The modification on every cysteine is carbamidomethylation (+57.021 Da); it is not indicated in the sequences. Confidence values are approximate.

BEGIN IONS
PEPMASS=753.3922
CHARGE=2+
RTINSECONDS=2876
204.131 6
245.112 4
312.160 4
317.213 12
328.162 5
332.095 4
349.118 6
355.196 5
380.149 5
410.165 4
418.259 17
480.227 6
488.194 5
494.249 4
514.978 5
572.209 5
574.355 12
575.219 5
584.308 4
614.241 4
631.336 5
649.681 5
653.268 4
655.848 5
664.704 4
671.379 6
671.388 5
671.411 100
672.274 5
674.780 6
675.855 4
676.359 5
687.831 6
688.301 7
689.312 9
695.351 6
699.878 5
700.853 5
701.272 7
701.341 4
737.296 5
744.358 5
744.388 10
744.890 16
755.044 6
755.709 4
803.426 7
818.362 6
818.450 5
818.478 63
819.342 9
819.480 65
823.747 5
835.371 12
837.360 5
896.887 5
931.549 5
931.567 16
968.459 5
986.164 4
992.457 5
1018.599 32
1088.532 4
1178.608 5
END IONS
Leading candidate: VGGNCSIFPGVTIGK (confidence 99%)
PTMs: only the fixed ones
Error: -0.6 ppm
Backbone bonds with an ion: 9 of 14
Protein match: 2,3,4,5-tetrahydropyridine-2,6-dicarboxylate N-acetyltransferase (NEF87_003613, A0ABY6HVG8)
Residues: 148-162
Species: Candidatus Lokiarchaeum
What each peak is: y2 (204.131), y3 (317.213), b4 (328.162), internal PGVT (355.196), y4 (418.259), b5 (488.194), y6 (574.355), b6 (575.219), y7 (671.411), b7 (688.301), y14-NH3^2 (695.351), precursor-H2O^2 (744.388), precursor-NH3^2 (744.890), b8-NH3 (818.362), y8 (818.478), y8 isotope (819.480), b8 (835.371), y9 (931.567), y10 (1018.599), b11 (1088.532), y11 (1178.608)

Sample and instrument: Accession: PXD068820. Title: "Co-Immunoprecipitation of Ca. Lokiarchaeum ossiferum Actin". The material is from Candidatus Lokiarchaeum ossiferum. The sample: material: formaldehyde-crosslinked cell lysate; treatment: anti-Lokiactin antibody pull-down; extract: immunoprecipitation, on-bead digest. enzyme=trypsin. The mass spectrometer used for acquisition was timsTOF HT.